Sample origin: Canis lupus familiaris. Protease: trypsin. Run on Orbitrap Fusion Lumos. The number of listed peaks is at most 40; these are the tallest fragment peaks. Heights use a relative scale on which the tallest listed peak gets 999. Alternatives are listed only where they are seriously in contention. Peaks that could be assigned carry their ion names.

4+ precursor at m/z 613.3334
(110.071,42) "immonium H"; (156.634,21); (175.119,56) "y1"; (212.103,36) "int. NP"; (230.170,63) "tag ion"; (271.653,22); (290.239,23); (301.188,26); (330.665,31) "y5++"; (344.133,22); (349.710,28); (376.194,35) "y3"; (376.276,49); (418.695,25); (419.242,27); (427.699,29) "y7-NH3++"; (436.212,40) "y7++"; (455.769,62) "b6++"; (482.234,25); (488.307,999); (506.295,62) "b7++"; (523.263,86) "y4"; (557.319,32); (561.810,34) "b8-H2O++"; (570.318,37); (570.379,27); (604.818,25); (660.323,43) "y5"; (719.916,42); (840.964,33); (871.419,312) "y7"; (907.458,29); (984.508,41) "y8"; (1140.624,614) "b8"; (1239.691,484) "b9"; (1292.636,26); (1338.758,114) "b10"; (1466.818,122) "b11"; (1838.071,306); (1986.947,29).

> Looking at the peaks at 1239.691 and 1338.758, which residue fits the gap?
Spacing 99.067 -> valine (V), residue mass 99.068.

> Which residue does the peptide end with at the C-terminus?
Arginine, written R.

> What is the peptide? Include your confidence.
[TMT6plex]-RNPEAITEVVQLPNHFSNR
Conf.: 0.99

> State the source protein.
Stanniocalcin-1 (STC1, A0A8C0TED7), residues 140 to 158; number of other genes with the same peptide: 1.

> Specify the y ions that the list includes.
y1, y3, y4, y5, y7 and y8.